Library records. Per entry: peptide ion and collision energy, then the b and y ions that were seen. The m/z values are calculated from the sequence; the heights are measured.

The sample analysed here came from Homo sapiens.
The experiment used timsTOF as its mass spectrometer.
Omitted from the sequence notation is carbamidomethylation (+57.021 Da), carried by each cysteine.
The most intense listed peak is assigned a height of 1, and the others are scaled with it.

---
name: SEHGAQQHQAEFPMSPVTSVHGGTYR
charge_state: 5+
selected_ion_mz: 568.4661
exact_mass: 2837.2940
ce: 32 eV
peak_list:
- [411.162, 0.175, "b4+"]
- [438.191, 0.690, "b8++"]
- [438.720, 0.453, "y8++"]
- [439.230, 0.361, "y3+"]
- [489.244, 0.292, "y9++"]
- [496.251, 0.255, "y4+"]
- [502.221, 0.307, "b9++"]
- [537.739, 0.467, "b10++"]
- [538.778, 0.398, "y10++"]
- [553.273, 0.270, "y5+"]
- [587.304, 0.628, "y11++"]
- [602.260, 1.000, "b11++"]
- [610.258, 0.182, "b6+"]
- [630.820, 0.358, "y12++"]
- [675.795, 0.934, "b12++"]
- [690.332, 0.412, "y6+"]
- [696.340, 0.197, "y13++"]
- [738.317, 0.182, "b7+"]
- [744.867, 0.412, "y14++"]
- [789.400, 0.259, "y7+"]
- [789.841, 0.288, "b14++"]
- [875.375, 0.135, "b8+"]
- [876.432, 0.153, "y8+"]
- [977.480, 0.328, "y9+"]
- [1003.434, 0.208, "b9+"]
- [1074.471, 0.142, "b10+"]
- [1076.548, 0.299, "y10+"]
- [1173.601, 0.259, "y11+"]
- [1203.514, 0.131, "b11+"]

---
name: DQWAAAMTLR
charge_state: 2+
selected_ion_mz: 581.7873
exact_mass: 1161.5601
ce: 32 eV
peak_list:
- [244.093, 0.163, "b2+"]
- [288.203, 0.115, "y2+"]
- [389.251, 0.081, "y3+"]
- [430.172, 0.309, "b3+"]
- [501.209, 0.121, "b4+"]
- [520.291, 0.362, "y4+"]
- [572.246, 0.179, "b5+"]
- [591.328, 0.460, "y5+"]
- [662.365, 0.755, "y6+"]
- [733.403, 1.000, "y7+"]
- [919.482, 0.276, "y8+"]

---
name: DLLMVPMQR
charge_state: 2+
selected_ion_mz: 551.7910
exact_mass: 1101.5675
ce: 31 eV
peak_list:
- [229.118, 0.070, "b2+"]
- [303.178, 0.094, "y2+"]
- [342.202, 0.235, "b3+"]
- [434.218, 0.045, "y3+"]
- [473.243, 0.175, "b4+"]
- [531.271, 1.000, "y4+"]
- [572.311, 0.077, "b5+"]
- [630.339, 0.309, "y5+"]
- [761.380, 0.322, "y6+"]
- [874.464, 0.058, "y7+"]

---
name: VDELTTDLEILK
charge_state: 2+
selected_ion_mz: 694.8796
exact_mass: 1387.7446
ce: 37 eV
peak_list:
- [215.103, 0.296, "b2+"]
- [260.197, 0.379, "y2+"]
- [344.145, 0.848, "b3+"]
- [373.281, 0.548, "y3+"]
- [457.229, 0.186, "b4+"]
- [502.324, 0.224, "y4+"]
- [558.277, 0.097, "b5+"]
- [615.408, 0.324, "y5+"]
- [659.325, 0.197, "b6+"]
- [730.435, 0.166, "y6+"]
- [774.352, 0.188, "b7+"]
- [831.482, 0.709, "y7+"]
- [887.436, 0.114, "b8+"]
- [932.530, 1.000, "y8+"]
- [1016.478, 0.127, "b9+"]
- [1045.614, 0.266, "y9+"]
- [1174.656, 0.180, "y10+"]
- [1242.646, 0.080, "b11+"]
- [1289.683, 0.133, "y11+"]

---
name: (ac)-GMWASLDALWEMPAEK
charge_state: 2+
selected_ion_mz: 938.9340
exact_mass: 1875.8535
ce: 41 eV
peak_list:
- [231.080, 0.947, "b2+"]
- [417.159, 1.000, "b3+"]
- [444.245, 0.553, "y4+"]
- [488.196, 0.303, "b4+"]
- [575.286, 0.492, "y5+"]
- [704.328, 0.227, "y6+"]
- [803.339, 0.901, "b7+"]
- [874.376, 0.545, "b8+"]
- [890.408, 0.318, "y7+"]
- [987.460, 0.333, "b9+"]
- [1074.529, 0.432, "y9+"]
- [1189.556, 0.424, "y10+"]
- [1302.582, 0.273, "b11+"]
- [1389.672, 0.432, "y12+"]

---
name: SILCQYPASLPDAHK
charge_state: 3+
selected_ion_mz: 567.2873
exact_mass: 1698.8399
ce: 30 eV
peak_list:
- [284.172, 0.427, "y2+"]
- [314.207, 0.594, "b3+"]
- [355.209, 0.371, "y3+"]
- [468.251, 0.381, "y9++"]
- [470.236, 0.315, "y4+"]
- [474.238, 0.305, "b4+"]
- [549.783, 0.701, "y10++"]
- [567.289, 0.710, "y5+"]
- [602.297, 0.335, "b5+"]
- [680.373, 0.264, "y6+"]
- [693.827, 0.467, "y12++"]
- [765.360, 0.213, "b6+"]
- [767.405, 1.000, "y7+"]
- [838.442, 0.284, "y8+"]
- [933.450, 0.427, "b8+"]
- [935.495, 0.655, "y9+"]
- [1020.482, 0.365, "b9+"]
- [1098.558, 0.234, "y10+"]
- [1226.616, 0.198, "y11+"]
- [1230.619, 0.310, "b11+"]

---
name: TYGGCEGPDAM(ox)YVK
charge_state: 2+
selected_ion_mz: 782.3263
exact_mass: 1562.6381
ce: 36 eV
peak_list:
- [246.181, 0.297, "y2+"]
- [265.118, 1.000, "b2+"]
- [322.140, 0.215, "b3+"]
- [379.161, 0.658, "b4+"]
- [409.245, 0.304, "y3+"]
- [539.192, 0.304, "b5+"]
- [556.280, 0.316, "y4+"]
- [627.317, 0.411, "y5+"]
- [668.234, 0.677, "b6+"]
- [725.256, 0.513, "b7+"]
- [742.344, 0.443, "y6+"]
- [839.397, 0.943, "y7+"]
- [896.418, 0.626, "y8+"]
- [937.336, 0.253, "b9+"]
- [1008.373, 0.215, "b10+"]
- [1025.461, 0.247, "y9+"]
- [1155.408, 0.253, "b11+"]
- [1185.491, 0.544, "y10+"]
- [1242.513, 0.316, "y11+"]
- [1299.534, 0.456, "y12+"]
- [1318.471, 0.513, "b12+"]
- [1417.540, 0.462, "b13+"]

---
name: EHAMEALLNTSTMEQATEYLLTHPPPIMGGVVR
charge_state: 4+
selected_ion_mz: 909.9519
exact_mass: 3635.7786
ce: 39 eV
peak_list:
- [267.109, 0.381, "b2+"]
- [338.146, 0.365, "b3+"]
- [448.221, 0.444, "b8++"]
- [469.186, 0.317, "b4+"]
- [505.242, 0.550, "b9++"]
- [511.794, 0.767, "y10++"]
- [555.766, 0.466, "b10++"]
- [580.324, 0.175, "y11++"]
- [598.229, 0.212, "b5+"]
- [599.282, 0.519, "b11++"]
- [649.806, 0.884, "b12++"]
- [669.266, 0.524, "b6+"]
- [687.390, 0.720, "y13++"]
- [715.326, 0.397, "b13++"]
- [743.932, 0.677, "y14++"]
- [779.847, 0.529, "b14++"]
- [782.350, 0.762, "b7+"]
- [825.463, 0.487, "y15++"]
- [828.476, 0.317, "y8+"]
- [843.877, 0.428, "b15++"]
- [879.395, 0.619, "b16++"]
- [889.985, 0.508, "y16++"]
- [895.434, 0.376, "b8+"]
- [925.529, 0.259, "y9+"]
- [929.919, 0.386, "b17++"]
- [940.509, 0.312, "y17++"]
- [976.027, 0.265, "y18++"]
- [1009.477, 0.185, "b9+"]
- [1022.582, 0.370, "y10+"]
- [1040.056, 1.000, "y19++"]
- [1075.972, 0.238, "b19++"]
- [1104.578, 0.402, "y20++"]
- [1110.525, 0.651, "b10+"]
- [1159.641, 0.233, "y11+"]
- [1170.098, 0.825, "y21++"]
- [1197.557, 0.153, "b11+"]
- [1220.622, 0.661, "y22++"]
- [1239.580, 0.243, "b22++"]
- [1264.138, 0.471, "y23++"]
- [1298.604, 0.228, "b12+"]
- [1308.109, 0.206, "b23++"]
- [1314.662, 0.556, "y24++"]
- [1429.645, 0.328, "b13+"]
- [1558.688, 0.228, "b14+"]